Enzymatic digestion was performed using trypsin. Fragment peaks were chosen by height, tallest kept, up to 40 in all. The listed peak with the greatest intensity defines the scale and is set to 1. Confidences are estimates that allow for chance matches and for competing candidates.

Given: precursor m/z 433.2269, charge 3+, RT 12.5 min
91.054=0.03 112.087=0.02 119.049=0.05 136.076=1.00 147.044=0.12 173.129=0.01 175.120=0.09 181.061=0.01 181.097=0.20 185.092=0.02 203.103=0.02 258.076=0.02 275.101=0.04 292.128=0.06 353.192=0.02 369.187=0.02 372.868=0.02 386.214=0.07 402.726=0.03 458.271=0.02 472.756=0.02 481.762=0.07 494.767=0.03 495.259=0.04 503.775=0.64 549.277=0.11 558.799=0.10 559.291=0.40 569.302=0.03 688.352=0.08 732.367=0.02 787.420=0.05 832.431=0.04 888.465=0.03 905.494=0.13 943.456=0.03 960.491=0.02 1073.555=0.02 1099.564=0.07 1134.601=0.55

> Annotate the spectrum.
immonium Y 136.076; y8^2 503.775; y9 1134.601; y9-NH3^2 559.291; y7 905.494; y4 549.277; y9-H2O^2 558.799; y1 175.120; y5-NH3 688.352; y3 386.214; b2 292.128; y6-NH3 787.420; b2-NH3 275.101; y8-NH3^2 495.259; y6^2 402.726; y8-H2O^2 494.767; y7-NH3 888.465; int(TTVR) 458.271; immonium R-NH3 112.087; y5^2 353.192; int(TT) 203.103; int(TT-H2O) 185.092; b6-NH3 732.367; y3-NH3 369.187

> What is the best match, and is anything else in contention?
YQTTVRYPNR
Certainty: very high
Other contenders: n/a